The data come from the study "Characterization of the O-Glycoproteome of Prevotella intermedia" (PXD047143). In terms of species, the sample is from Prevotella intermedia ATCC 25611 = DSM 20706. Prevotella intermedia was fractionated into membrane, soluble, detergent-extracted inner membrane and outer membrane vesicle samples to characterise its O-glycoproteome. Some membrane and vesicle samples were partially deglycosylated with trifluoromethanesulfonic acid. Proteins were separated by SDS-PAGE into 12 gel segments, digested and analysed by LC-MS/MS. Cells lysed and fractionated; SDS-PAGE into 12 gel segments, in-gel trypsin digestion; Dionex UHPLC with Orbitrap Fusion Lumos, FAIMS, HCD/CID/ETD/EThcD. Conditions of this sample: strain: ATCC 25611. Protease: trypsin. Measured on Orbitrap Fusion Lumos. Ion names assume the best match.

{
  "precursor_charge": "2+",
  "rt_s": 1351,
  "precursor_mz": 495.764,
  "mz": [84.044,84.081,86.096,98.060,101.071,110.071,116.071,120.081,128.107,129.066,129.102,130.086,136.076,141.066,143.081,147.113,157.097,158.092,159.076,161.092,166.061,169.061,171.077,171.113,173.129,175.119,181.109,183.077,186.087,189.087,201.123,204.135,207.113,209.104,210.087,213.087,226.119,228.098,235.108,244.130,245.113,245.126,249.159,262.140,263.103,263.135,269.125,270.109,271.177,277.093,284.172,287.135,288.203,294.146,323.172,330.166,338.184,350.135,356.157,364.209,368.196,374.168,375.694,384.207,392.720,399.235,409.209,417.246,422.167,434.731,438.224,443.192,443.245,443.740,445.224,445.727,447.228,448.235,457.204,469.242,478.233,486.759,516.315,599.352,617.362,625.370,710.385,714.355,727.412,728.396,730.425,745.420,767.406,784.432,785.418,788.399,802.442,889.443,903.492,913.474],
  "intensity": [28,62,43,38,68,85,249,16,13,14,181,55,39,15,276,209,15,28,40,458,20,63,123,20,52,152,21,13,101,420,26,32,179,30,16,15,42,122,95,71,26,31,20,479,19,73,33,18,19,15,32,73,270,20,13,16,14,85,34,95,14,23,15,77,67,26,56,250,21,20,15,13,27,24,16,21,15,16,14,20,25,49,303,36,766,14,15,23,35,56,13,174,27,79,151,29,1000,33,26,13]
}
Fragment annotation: {"Imm-E-H2O": 84.044, "Imm-L/I": 86.096, "Imm-Q": 101.071, "int(TG-H2O)": 141.066, "y1-NH3": 158.092, "int(TG)": 159.076, "a2": 161.092, "b2-H2O": 171.077, "int(TV-CO)": 173.129, "y1": 175.119, "int(GQ)": 186.087, "b2": 189.087, "int(TV)": 201.123, "b3-H2O": 228.098, "int(TGQ-H2O)": 269.125, "y2-NH3": 271.177, "int(TGQ)": 287.135, "y2": 288.203, "int(TVE)": 330.166, "b4-H2O": 356.157, "y6-H2O^2+": 364.209, "b4": 374.168, "y7-H2O^2+": 392.720, "y3-H2O": 399.235, "y3": 417.246, "y8-H2O^2+": 443.245, "y8-NH3^2+": 443.740, "b5-H2O": 457.204, "precursor-H2O^2+": 486.759, "y4": 516.315, "y5-H2O": 599.352, "y5": 617.362, "y6-H2O": 727.412, "y6-NH3": 728.396, "y6": 745.420, "y7-H2O": 784.432, "y7-NH3": 785.418, "y7": 802.442, "y8": 903.492}
Plausible peptides:
1. STGQTVELR (0.99)
Molecular formula: C40H71N13O16
Bonds covered: 8 of 8
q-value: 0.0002
Cleavage: one end was not made by the enzyme